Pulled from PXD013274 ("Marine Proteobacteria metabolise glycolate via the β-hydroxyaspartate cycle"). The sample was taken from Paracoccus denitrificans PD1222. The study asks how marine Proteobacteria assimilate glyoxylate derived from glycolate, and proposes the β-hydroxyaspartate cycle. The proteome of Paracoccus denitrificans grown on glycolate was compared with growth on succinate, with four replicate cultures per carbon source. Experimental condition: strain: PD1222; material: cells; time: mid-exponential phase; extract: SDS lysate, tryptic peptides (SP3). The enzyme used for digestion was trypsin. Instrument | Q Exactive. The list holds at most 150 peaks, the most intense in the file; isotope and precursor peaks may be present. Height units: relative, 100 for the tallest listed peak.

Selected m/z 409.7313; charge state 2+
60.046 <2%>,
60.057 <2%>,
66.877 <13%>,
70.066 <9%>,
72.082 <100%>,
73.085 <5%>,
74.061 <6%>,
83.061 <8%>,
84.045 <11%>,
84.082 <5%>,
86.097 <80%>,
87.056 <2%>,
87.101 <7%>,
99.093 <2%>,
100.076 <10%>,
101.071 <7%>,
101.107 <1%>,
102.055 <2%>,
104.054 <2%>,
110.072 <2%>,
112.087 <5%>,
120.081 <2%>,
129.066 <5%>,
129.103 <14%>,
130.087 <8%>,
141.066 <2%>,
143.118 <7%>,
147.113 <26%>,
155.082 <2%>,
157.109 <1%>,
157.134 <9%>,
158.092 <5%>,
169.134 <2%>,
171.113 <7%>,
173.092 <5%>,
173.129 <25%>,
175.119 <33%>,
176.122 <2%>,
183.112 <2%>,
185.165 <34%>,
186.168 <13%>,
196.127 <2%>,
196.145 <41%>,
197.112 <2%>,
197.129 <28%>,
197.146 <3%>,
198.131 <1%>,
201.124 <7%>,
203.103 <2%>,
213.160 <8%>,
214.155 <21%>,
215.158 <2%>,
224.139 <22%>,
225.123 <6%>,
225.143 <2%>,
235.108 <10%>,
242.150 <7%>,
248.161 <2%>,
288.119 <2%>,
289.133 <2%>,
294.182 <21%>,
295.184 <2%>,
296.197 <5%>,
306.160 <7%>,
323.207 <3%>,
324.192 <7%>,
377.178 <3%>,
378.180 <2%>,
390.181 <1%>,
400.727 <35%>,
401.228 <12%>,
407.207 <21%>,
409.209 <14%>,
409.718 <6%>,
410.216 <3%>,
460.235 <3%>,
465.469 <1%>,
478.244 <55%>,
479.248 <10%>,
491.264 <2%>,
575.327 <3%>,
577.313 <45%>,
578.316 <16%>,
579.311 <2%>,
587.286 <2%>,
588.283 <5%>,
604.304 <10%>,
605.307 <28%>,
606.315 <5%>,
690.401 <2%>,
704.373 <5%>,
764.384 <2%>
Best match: QLVATMR (secure)
Monoisotopic mass: 817.4480 Da
Share of listed intensity explained: 61%
Protein: Phosphoserine phosphatase (Pden_0812, A1B080)
Position in protein: 155-161
Protein's organism: Paracoccus denitrificans
Measured neutral mass: 817.448 Da
Order taken from the database: none
Labelled peaks: y1 +R at 175.12, y2 +M at 306.16, y3 +T at 407.21, y4 +A at 478.24, y5 +V at 577.31, y6 +L at 690.40, b2 +QL at 242.15, y1-H2O at 157.11, y1-NH3 at 158.09, y2-NH3 at 289.13, y3-NH3 at 390.18, y4-H2O at 460.24, b2-H2O at 224.14, b2-NH3 at 225.12, b3-H2O at 323.21, b3-NH3 at 324.19, a1 at 101.07, a2 at 214.16, precursor-H2O^2 at 400.73, internal VA-CO at 143.12, internal AT-H2O at 155.08, internal VA at 171.11, internal AT at 173.09, internal LV-CO at 185.17, internal LV at 213.16, immonium V at 72.08, immonium T at 74.06, immonium Q-NH3 at 84.05, immonium L/I at 86.10, immonium M at 104.05, immonium R-NH3 at 112.09, immonium V M+1 at 73.09, immonium L/I M+1 at 87.10, y1 M+1 at 176.12, a2 M+1 at 215.16, b2-H2O M+1 at 225.14, precursor-H2O^2 M+1 at 401.23, y4 M+1 at 479.25, y5 M+1 at 578.32